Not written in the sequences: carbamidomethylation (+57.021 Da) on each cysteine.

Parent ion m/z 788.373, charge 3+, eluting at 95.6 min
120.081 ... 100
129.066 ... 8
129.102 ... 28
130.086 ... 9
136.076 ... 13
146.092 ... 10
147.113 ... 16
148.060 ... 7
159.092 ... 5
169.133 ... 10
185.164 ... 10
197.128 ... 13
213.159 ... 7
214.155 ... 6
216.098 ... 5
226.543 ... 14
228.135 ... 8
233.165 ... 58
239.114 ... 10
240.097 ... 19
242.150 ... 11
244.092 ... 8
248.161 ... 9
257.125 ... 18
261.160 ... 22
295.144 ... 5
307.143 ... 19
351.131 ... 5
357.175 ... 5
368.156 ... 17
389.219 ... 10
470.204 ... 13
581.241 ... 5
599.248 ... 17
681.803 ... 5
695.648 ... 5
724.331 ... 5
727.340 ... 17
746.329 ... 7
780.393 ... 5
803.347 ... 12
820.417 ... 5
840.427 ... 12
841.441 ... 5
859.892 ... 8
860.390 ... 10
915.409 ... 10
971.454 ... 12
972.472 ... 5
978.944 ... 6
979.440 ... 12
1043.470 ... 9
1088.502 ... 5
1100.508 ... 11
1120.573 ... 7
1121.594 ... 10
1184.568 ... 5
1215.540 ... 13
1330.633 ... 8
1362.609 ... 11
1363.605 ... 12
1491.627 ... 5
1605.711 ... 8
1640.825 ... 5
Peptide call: FLQQQLNEFDEMLKEYCK [0.99]
PTMs: only the fixed ones; Molecular formula: C105H159N25O33S2; From protein: Transposase (Ferpe_0275, G6HR16); Protein positions: 243-260; Neutral mass: 2362.097 Da; Order not shown by the fragments: F1-L2
Ions assigned: 120.08 imm. F, 129.10 y1-H2O, 130.09 y1-NH3, 136.08 imm. Y, 147.11 y1, 214.16 internal-LQ-CO, 216.10 internal-NE-CO, 228.14 internal-LN, 233.17 a2, 242.15 internal-LQ, 244.09 internal-NE, 257.13 internal-QQ, 261.16 b2, 307.14 y2, 357.18 internal-LNE, 389.22 b3, 470.20 y3, 581.24 y4-H2O, 599.25 y4, 681.80 y10²⁺, 727.34 y5, 746.33 y11²⁺, 803.35 y12²⁺, 840.43 y6, 859.89 y13²⁺, 860.39 y13²⁺+i, 915.41 y14-NH3²⁺, 971.45 y7, 978.94 y15-H2O²⁺, 979.44 y15-NH3²⁺, 1043.47 y16-NH3²⁺, 1100.51 y8, 1215.54 y9, 1362.61 y10, 1363.61 y10+i, 1491.63 y11, 1605.71 y12

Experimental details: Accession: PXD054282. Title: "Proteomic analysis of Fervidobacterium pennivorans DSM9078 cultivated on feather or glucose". Sample origin: Fervidobacterium pennivorans DSM 9078. Sample details: strain: DSM 9078; genome: CP003260. Proteins were cut into peptides with trypsin. The instrument was Orbitrap Exploris 480.